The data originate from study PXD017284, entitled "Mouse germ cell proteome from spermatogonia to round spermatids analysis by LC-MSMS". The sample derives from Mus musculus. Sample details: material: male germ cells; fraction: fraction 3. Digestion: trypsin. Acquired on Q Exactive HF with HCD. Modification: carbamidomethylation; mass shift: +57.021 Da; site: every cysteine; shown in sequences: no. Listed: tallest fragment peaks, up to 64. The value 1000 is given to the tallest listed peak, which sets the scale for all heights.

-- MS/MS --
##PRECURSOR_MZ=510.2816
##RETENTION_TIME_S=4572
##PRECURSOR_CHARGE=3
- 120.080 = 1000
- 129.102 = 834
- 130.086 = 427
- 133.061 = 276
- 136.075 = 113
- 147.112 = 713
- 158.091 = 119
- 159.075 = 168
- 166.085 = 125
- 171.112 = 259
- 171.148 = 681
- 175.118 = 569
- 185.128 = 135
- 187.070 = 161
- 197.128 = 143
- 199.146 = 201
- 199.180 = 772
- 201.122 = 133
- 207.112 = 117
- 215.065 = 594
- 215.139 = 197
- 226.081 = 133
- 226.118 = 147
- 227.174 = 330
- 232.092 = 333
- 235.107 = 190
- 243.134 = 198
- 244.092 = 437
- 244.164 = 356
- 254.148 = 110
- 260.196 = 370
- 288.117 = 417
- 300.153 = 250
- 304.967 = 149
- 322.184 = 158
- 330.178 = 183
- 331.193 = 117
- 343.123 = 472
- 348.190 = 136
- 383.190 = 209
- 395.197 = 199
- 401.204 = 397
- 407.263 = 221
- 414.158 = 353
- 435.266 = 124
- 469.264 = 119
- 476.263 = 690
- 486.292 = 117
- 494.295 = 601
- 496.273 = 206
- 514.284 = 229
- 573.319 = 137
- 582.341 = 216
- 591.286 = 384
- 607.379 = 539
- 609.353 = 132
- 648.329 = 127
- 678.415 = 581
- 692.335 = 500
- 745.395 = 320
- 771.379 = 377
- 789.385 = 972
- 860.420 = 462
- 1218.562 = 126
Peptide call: LLTGELLPTDGMIR (0.99)
Mods: none | Formula: C67H117N17O21S | Calculated mass: 1527.8331 Da | Intensity explained: 30% | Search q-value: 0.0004 | From protein: ATP-binding cassette sub-family F member 2 (Abcf2, Q99LE6) | Protein positions: 447-460 | Taxon: Mus musculus | Measured neutral mass: 1527.823 Da
Fragment assignments: 175.118 is y1 +R; 476.263 is y4 +GMI; 591.286 is y5 +D; 692.335 is y6 +T; 789.385 is y7 +P; 395.197 is y7^2+; 227.174 is b2 +LL; 514.284 is b5 +TGE; 158.091 is y1-17; 771.379 is y7-18; 496.273 is b5-18; 609.353 is b6-18; 199.180 is a2; 486.292 is a5; 288.117 is int. TGE; 300.153 is int. GEL